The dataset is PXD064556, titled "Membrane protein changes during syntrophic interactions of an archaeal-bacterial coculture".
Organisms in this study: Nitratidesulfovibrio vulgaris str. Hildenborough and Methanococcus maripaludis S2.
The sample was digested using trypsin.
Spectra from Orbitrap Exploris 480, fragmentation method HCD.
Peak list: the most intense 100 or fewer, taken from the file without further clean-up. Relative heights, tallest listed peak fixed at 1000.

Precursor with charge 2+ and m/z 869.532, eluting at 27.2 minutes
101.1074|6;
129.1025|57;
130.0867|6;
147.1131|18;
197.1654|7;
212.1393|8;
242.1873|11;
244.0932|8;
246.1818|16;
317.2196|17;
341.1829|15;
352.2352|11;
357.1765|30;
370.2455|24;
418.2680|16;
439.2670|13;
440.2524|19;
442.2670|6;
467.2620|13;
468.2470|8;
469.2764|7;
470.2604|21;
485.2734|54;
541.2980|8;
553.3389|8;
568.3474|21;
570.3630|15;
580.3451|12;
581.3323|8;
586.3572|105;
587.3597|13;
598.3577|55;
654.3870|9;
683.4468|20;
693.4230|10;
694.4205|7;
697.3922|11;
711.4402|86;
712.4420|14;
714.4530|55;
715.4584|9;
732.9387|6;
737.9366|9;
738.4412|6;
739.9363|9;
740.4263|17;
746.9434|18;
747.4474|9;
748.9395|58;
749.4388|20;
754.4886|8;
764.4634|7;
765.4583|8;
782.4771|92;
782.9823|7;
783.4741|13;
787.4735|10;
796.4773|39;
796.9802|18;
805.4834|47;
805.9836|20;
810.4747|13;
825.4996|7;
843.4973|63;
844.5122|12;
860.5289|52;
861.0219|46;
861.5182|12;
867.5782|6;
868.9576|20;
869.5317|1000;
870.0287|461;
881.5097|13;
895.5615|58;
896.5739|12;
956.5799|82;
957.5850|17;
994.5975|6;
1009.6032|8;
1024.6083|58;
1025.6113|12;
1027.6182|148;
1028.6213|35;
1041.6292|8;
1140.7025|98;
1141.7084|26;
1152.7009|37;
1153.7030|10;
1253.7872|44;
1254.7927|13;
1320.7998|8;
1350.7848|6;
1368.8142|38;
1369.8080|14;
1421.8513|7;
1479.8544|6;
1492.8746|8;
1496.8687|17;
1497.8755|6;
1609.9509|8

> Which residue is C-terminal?
Lysine (K)

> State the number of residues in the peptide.
The peptide is 16 residues long.

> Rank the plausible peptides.
KLQDLLALEKPATAVK
Reliability: 99%

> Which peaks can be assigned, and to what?
101.1074 a1 | 129.1025 y1-H2O | 130.0867 y1-NH3 | 147.1131 y1 | 242.1873 b2 | 244.0932 QD internal | 246.1818 y2 | 317.2196 y3 | 341.1829 PATA internal | 352.2352 b3-H2O | 357.1765 LQD internal | 370.2455 b3 | 418.2680 y4 | 440.2524 PATAV internal | 442.2670 ALEK internal | 467.2620 b4-H2O | 468.2470 b4-NH3 | 470.2604 LQDL internal | 485.2734 b4 | 568.3474 y6-H2O | 570.3630 a5 | 580.3451 b5-H2O | 581.3323 b5-NH3 | 586.3572 y6 | 587.3597 y6 M+1 | 598.3577 b5 | 683.4468 a6 | 711.4402 b6 | 712.4420 b6 M+1 | 714.4530 y7 | 715.4584 y7 M+1 | 737.9366 b14-H2O++ | 738.4412 b14-H2O++ M+1 | 739.9363 y14-H2O++ | 740.4263 y14-NH3++ | 746.9434 b14++ | 747.4474 b14++ M+1 | 748.9395 y14++ | 749.4388 y14++ M+1 | 754.4886 a7 | 764.4634 b7-H2O | 765.4583 b7-NH3 | 782.4771 b7 | 783.4741 b7 M+1 | 787.4735 b15-H2O++ | 796.4773 b15++ | 796.9802 b15++ M+1 | 805.4834 y15++ | 805.9836 y15++ M+1 | 843.4973 y8 | 860.5289 parent-H2O++ | 869.5317 parent++ | 870.0287 parent++ M+1 | 895.5615 b8 | 956.5799 y9 | 957.5850 y9 M+1 | 1009.6032 y10-H2O | 1024.6083 b9 | 1025.6113 b9 M+1 | 1027.6182 y10 | 1028.6213 y10 M+1 | 1140.7025 y11 | 1141.7084 y11 M+1 | 1152.7009 b10 | 1153.7030 b10 M+1 | 1253.7872 y12 | 1254.7927 y12 M+1 | 1320.7998 b12 | 1368.8142 y13 | 1369.8080 y13 M+1 | 1421.8513 b13 | 1479.8544 y14-NH3 | 1492.8746 b14 | 1496.8687 y14 | 1497.8755 y14 M+1 | 1609.9509 y15

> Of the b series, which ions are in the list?
b2, b3, b4, b5, b6, b7, b8, b9, b10, b12, b13, b14 and b15.

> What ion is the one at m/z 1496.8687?
The peak at m/z 1496.8687 belongs to y14, i.e. the last 14 residues (QDLLALEKPATAVK), charge 1+.

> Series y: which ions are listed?
y1, y2, y3, y4, y6, y7, y8, y9, y10, y11, y12, y13, y14 and y15.